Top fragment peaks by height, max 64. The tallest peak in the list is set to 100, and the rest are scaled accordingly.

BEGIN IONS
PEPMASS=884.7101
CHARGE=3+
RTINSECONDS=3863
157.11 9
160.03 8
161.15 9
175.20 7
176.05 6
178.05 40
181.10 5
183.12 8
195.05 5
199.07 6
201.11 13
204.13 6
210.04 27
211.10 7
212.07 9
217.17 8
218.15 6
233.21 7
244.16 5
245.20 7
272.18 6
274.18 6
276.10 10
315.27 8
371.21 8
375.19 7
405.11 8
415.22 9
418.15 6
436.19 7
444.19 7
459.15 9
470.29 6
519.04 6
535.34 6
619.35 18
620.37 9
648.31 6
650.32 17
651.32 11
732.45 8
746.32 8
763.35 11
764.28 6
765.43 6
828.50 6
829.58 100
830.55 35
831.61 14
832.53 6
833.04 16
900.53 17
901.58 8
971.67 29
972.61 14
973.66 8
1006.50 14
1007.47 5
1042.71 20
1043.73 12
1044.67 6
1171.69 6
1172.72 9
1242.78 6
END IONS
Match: [+57.0215]-MSC[+57.0215]VDINEC[+57.0215]DEAEAAAPLC[+57.0215]VNAR
Assignment confidence: 60%
Could also be: M[+57.0215]SC[+57.0215]VDINEC[+57.0215]DEAEAAAPLC[+57.0215]VNAR [10%]
The fragments leave the site open.
Explained peaks (first sequence): {"829.58": "y(7)", "830.55": "y(7) isotope", "971.67": "y(9)", "1042.71": "y(10)", "619.35": "y(5)", "900.53": "y(8)", "650.32": "b(5)", "1006.50": "b(8)", "972.61": "y(9) isotope", "1043.73": "y(10) isotope", "763.35": "b(6)", "276.10": "b(2)", "161.15": "a(1)", "620.37": "y(5) isotope", "415.22": "y(7)^2+", "459.15": "y(4)", "157.11": "y(1)-H2O", "732.45": "y(6)", "901.58": "y(8) isotope", "436.19": "b(3)", "175.20": "y(1)", "418.15": "b(3)-H2O", "764.28": "b(6) isotope", "1242.78": "y(12)", "1171.69": "y(11)", "535.34": "b(4)", "1007.47": "b(8) isotope"}

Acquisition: For digestion, trypsin was used. Fragmentation: HCD. Low-resolution MS/MS; allow 0.5 m/z on fragment masses.